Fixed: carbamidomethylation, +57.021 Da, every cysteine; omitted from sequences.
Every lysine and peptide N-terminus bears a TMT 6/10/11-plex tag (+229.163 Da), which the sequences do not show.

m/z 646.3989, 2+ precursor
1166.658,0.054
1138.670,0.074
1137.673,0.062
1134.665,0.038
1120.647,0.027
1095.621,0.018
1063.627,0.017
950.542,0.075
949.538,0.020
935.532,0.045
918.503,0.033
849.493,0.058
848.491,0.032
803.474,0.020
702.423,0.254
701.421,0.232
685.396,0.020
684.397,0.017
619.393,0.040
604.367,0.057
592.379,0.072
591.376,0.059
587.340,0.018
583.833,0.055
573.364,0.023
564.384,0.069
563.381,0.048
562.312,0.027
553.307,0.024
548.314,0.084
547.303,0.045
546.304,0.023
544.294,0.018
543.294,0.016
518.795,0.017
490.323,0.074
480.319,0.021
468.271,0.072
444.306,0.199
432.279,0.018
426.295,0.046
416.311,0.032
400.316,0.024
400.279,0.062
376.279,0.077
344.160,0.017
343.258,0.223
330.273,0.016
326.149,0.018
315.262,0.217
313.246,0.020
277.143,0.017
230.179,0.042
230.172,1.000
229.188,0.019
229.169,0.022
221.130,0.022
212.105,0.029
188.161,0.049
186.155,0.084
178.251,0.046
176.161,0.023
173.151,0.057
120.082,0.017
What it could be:
1. ITFPNNK (almost certain, 99%)
Modified residues: only the fixed ones | Calculated mass: 1290.7702 Da | Mass error: +10.1 ppm | Bonds covered: 6 of 6 | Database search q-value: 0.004 | Protein: Aldehyde oxidase and xanthine dehydrogenase molybdopterin binding (Dhaf_3146, B8G1B6) | Protein's organism: Desulfitobacterium hafniense | Neutral mass: 1290.783 Da | Cleavage: one end was not made by the enzyme | Order not fixed by the main ion series: none
Matched peaks: 230.172 [intact tag] | 701.421 [y4] | 343.258 [b1] | 315.262 [a1] | 444.306 [b2] | 376.279 [y1] | 490.323 [y2] | 591.376 [b3] | 604.367 [y3] | 563.381 [a3] | 426.295 [b2-H2O] | 848.491 [y5] | 416.311 [a2] | 573.364 [b3-H2O] | 949.538 [y6] | 587.340 [y3-NH3] | 326.149 [int PNN] | 120.082 [immonium F] | 684.397 [y4-NH3]

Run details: The sample was prepared from Desulfitobacterium hafniense DCB-2. Recorded for this sample: strain: DCB-2; material: cells; extract: OFF-Gel peptide fraction; fraction: 12. Digestion of the proteins employed trypsin. Spectra were acquired by HCD fragmentation; the instrument was Orbitrap Fusion Lumos.